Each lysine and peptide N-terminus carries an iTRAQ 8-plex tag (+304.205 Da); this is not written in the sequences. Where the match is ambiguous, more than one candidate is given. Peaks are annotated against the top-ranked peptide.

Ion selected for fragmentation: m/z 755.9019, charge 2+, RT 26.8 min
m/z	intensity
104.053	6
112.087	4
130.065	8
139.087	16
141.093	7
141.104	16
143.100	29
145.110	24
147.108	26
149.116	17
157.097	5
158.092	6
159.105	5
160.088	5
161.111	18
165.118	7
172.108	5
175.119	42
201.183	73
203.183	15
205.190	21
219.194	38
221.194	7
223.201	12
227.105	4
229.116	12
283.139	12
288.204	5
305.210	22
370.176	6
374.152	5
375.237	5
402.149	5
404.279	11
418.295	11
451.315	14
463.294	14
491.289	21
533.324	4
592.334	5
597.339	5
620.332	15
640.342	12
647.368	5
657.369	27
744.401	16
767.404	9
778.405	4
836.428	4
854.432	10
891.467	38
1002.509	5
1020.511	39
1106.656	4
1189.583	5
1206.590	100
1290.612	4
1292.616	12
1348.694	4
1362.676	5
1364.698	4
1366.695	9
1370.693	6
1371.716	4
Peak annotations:
m/z 112.087: R-NH3 immonium
m/z 158.092: y1-NH3
m/z 175.119: y1
m/z 283.139: int(PGQ)
m/z 288.204: y2
m/z 375.237: y3
m/z 463.294: a1
m/z 491.289: b1
m/z 592.334: a2
m/z 620.332: b2
m/z 640.342: y6-NH3
m/z 657.369: y6
m/z 744.401: y7
m/z 767.404: b3
m/z 836.428: b4-H2O
m/z 854.432: b4
m/z 891.467: y8
m/z 1002.509: y9-H2O
m/z 1020.511: y9
Proposed sequence: WEFSPGQSLR (firm, 99%)
Monoisotopic mass: 1509.7883 Da
Bond coverage: 7 of 9

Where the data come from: The sample originates from Acanthochromis polyacanthus. Sample details: material: whole brain; time: juvenile, 5 weeks old; extract: protein, tryptic peptides, SCX fractionated; mixed channels: control and elevated CO2 (short-term, long-term, inter-generational) for sensitive and tolerant parental phenotypes. Protease: trypsin. The mass spectrometer was Q Exactive HF.